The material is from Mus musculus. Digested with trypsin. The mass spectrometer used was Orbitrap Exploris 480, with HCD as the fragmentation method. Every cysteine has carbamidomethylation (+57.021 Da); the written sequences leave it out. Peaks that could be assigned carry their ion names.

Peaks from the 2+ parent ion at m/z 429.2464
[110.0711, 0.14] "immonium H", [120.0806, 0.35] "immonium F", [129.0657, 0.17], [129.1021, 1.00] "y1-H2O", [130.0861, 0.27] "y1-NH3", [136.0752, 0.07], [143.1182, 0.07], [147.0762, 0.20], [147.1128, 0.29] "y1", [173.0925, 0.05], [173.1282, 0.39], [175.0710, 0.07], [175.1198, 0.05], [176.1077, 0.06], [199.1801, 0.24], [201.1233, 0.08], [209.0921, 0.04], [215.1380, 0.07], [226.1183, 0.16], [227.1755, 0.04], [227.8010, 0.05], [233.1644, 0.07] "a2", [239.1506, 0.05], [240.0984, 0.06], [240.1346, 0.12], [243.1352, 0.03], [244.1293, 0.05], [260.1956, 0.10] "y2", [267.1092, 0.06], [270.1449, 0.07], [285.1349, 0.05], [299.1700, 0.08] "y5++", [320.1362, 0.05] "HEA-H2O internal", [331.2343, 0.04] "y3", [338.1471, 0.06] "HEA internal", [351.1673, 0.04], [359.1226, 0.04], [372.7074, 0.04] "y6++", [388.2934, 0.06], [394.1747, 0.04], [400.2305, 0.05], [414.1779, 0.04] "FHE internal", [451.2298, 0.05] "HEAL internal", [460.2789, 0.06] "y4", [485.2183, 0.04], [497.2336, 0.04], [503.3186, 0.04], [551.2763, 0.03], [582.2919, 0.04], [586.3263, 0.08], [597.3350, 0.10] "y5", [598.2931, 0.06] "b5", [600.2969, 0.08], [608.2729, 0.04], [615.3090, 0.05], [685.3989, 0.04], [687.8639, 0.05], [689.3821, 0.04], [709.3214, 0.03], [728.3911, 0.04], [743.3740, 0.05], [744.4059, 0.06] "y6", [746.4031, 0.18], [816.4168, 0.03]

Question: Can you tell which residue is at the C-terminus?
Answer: The residue is lysine (K).

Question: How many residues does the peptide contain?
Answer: Number of residues: 7.

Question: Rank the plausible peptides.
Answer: IFHEALK, probability 99%

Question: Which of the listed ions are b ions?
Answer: b5.